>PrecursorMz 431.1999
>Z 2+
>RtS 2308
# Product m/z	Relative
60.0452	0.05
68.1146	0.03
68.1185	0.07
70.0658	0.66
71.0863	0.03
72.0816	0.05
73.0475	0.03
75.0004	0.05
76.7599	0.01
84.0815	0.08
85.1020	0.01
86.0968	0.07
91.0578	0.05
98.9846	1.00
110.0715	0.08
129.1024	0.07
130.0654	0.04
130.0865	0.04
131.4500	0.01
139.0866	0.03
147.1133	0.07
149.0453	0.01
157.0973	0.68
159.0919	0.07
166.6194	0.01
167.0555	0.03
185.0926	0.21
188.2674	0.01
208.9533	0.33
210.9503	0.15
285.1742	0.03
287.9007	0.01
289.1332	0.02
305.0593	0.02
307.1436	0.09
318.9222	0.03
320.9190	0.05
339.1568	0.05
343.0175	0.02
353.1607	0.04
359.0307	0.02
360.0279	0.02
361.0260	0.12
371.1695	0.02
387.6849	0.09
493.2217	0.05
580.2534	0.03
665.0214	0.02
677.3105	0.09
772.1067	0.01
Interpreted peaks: {"147.1133": "y1 +K", "307.1436": "y2 +C[+57.0215]", "493.2217": "y3 +W", "580.2534": "y4 +S", "677.3105": "y5 +P", "339.1568": "y5^2+", "387.6849": "y6^2+ +P", "185.0926": "b2 +SP", "129.1024": "y1-H2O", "130.0865": "y1-NH3", "289.1332": "y2-H2O", "60.0452": "a1", "157.0973": "a2", "353.1607": "int PSW-H2O", "371.1695": "int PSW", "70.0658": "imm P", "84.0815": "imm K-NH3", "159.0919": "imm W"}
Peptide call: SPPSWC[+57.0215]K
Probability correct: 99%
Elemental formula: C38H56N10O11S; Calculated mass: 860.3851 Da; Precursor mass error: +0.2 ppm; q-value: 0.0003; Neutral mass: 860.385 Da

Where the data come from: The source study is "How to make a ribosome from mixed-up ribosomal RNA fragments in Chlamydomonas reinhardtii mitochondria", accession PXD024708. Species sampled: Chlamydomonas reinhardtii. Enzymatic digestion was performed using trypsin. The instrument used was Q Exactive.